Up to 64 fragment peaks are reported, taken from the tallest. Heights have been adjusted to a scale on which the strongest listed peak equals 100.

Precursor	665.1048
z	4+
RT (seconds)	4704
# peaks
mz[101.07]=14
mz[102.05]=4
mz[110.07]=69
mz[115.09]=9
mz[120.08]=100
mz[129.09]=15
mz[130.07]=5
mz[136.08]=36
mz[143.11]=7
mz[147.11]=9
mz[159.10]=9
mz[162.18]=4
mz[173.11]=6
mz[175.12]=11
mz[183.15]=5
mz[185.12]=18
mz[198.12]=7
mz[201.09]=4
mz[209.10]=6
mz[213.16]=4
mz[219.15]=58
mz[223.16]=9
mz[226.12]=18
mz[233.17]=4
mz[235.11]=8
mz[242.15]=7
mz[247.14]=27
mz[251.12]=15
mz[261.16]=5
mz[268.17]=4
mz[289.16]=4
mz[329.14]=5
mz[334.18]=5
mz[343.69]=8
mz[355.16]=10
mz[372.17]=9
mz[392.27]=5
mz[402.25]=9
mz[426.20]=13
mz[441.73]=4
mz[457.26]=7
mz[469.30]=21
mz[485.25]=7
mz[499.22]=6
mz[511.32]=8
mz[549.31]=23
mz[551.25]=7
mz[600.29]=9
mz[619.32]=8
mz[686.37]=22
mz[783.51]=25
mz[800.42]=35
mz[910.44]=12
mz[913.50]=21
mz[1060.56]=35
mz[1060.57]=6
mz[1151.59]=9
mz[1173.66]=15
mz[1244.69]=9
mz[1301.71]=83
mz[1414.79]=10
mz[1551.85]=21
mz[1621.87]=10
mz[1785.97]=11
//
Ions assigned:
101.07	immonium Q
110.07	immonium H
120.08	immonium F
136.08	immonium Y
175.12	y1
198.12	internal PQ-CO
201.09	internal EA
209.10	internal AH
219.15	a2
226.12	internal PQ
233.17	internal IF-CO
235.11	internal FS
242.15	internal IGA
247.14	b2
261.16	internal IF
289.16	y2
329.14	internal QEA
334.18	b3
343.69	y5^2+
355.16	internal PQE
372.17	internal YAH
402.25	y3
426.20	internal PQEA
457.26	y7^2+
485.25	internal IYAH
549.31	y4
686.37	y5
800.42	y6
913.50	y7
1060.57	y8
1173.66	y9
1244.69	y10
1301.71	y11
1414.79	y12
1551.85	y13
1785.97	y15
Best candidate: VFSPQEAIYAHIGAIFINHFINR
Conf.: 0.99
Molecular formula: C126H185N33O31; Share of listed intensity explained: 71%; Bonds covered: 16 of 22; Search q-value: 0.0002; Measured neutral mass: 2656.390 Da

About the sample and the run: Proteolysis: trypsin.